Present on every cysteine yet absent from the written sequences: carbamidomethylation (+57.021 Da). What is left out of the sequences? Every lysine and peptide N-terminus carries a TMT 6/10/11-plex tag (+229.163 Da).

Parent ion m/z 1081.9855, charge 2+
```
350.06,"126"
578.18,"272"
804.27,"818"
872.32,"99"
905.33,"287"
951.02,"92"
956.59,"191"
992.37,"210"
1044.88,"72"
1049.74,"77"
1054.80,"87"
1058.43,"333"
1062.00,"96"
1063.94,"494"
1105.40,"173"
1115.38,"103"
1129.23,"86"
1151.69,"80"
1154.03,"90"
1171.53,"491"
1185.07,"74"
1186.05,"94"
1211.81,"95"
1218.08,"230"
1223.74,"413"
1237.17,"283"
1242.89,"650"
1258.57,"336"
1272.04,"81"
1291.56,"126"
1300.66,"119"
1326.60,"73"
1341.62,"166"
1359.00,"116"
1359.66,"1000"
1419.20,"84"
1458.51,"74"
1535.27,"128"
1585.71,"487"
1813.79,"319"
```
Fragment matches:
mz,ion
350.06,y3
578.18,y5
804.27,y7
905.33,y8
992.37,y9
1105.40,y10
1291.56,y11
872.32,b5
1058.43,b6
1171.53,b7
1258.57,b8
1359.66,b9
1585.71,b11
1813.79,b13
1341.62,b9-H2O
Peptide: NDYSYWLSTPEPMPM[Oxidation]S
Reliability: fair, 65%
Alternatives: NDYSYWLSTPEPMP[Oxidation]MS (speculative, 25%)

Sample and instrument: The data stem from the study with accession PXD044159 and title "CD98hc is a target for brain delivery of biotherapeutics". The sample was sourced from Homo sapiens. Proteins were cut into peptides with trypsin. Spectra were acquired by CID fragmentation; the instrument was Orbitrap Fusion. MS2 resolution: low (0.5 m/z tolerance).